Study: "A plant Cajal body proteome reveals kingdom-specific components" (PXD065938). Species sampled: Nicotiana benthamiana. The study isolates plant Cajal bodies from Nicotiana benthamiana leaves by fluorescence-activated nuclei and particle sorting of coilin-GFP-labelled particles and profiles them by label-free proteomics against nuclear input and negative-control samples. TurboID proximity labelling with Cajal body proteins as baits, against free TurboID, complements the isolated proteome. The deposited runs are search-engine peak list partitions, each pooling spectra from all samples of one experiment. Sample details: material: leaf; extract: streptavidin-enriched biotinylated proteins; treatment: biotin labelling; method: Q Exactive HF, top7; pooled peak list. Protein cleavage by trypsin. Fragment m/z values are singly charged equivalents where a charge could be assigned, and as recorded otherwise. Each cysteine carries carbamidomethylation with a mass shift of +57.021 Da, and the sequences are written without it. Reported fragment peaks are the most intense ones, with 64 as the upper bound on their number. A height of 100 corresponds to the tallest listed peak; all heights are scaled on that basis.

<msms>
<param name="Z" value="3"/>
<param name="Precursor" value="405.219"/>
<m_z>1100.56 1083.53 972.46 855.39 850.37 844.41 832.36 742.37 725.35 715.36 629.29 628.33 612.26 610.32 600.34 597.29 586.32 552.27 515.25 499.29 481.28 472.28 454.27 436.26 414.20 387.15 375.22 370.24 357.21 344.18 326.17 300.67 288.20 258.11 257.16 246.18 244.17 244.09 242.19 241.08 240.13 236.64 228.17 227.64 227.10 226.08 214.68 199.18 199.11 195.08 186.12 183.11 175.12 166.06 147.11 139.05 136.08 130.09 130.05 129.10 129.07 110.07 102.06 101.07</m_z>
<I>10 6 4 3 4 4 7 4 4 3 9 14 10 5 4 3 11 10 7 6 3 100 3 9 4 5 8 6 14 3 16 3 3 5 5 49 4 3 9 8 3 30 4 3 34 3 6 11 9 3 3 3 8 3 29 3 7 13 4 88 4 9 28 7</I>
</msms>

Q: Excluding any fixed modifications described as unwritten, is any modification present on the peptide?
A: No modification to report.

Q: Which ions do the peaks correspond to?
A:
147.11  y1
246.18  y2
375.22  y3
472.28  y4
236.64  y4^2+
586.32  y5
715.36  y6
844.41  y7
972.46  y8
1100.56  y9
242.19  b2
370.24  b3
499.29  b4
628.33  b5
742.37  b6
129.10  y1-H2O
130.09  y1-NH3
228.17  y2-H2O
357.21  y3-H2O
454.27  y4-H2O
227.64  y4-H2O^2+
1083.53  y9-NH3
481.28  b4-H2O
610.32  b5-H2O
725.35  b6-NH3
600.34  a5
199.11  int PE-CO
226.08  int EN-H2O
227.10  int PE
244.09  int EN
257.16  int KQ
258.11  int QE
326.17  int PEV
387.15  int QEE
515.25  int KQEE
101.07  immonium Q
102.06  immonium E

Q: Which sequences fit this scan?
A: LKQEENPEVK
Estimated probability: 99%

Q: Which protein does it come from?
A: Titin (LOC104218754, A0A1U7VRP7, Nicotiana sylvestris), residues 3570 to 3579; the same sequence is also encoded elsewhere (other genes: 2).

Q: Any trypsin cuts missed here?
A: Yes, 1; the enzyme did not cut after K2.

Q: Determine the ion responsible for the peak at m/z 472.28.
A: m/z 472.28: y4, the last 4 residues (PEVK), charge 1+.

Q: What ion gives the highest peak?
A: The peak at m/z 472.28 is y4: the last 4 residues (PEVK), charge 1+.